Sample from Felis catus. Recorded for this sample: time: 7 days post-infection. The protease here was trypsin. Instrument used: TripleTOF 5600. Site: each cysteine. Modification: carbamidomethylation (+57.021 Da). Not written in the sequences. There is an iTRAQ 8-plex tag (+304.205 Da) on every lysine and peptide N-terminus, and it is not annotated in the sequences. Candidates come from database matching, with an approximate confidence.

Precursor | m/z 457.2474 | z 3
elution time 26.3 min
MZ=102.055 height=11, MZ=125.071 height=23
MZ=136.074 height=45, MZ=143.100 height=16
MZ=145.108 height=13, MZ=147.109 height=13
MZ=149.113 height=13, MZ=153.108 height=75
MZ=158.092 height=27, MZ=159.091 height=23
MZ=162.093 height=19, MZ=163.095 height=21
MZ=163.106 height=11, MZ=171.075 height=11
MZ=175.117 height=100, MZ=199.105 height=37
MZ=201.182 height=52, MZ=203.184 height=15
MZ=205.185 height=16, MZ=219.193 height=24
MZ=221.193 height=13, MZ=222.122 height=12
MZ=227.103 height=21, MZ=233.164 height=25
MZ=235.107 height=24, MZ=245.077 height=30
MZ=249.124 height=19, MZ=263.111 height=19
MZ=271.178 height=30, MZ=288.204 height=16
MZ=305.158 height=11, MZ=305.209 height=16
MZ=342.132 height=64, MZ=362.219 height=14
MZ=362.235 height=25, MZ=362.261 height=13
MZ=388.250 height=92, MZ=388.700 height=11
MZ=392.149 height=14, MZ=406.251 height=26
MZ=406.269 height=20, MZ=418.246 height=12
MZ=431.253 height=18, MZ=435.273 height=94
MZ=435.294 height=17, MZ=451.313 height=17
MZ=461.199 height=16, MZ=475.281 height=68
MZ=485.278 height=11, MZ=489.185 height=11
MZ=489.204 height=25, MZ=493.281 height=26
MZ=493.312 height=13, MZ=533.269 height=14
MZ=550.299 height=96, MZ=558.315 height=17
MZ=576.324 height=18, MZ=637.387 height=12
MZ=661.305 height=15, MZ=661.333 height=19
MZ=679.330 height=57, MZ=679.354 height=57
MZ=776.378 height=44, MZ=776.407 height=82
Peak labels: 175.117 = y1 | 288.204 = y2 | 435.273 = y3 | 550.299 = y4 | 679.330 = y5 | 776.407 = y6 | 388.700 = y6 2+ | 158.092 = y1-NH3 | 271.178 = y2-NH3 | 418.246 = y3-NH3 | 533.269 = y4-NH3 | 661.333 = y5-H2O | 475.281 = b2-H2O | 576.324 = b3-H2O | 342.132 = internal PED | 392.149 = internal EDF | 102.055 = Imm-E
Candidate sequences: {"TSTPEDFIR": "99%"}
PTMs: only the fixed ones
Monoisotopic mass: 1368.7192 Da
Mass error: +0.9 ppm
Intensity explained: 40%
Cleavages seen: 6 of 8
Protein: Talin 1 (TLN1, A0ABI7X3Y4)
Location: 2186-2194
Organism: Felis catus
Stretches of unproven order: T1-T3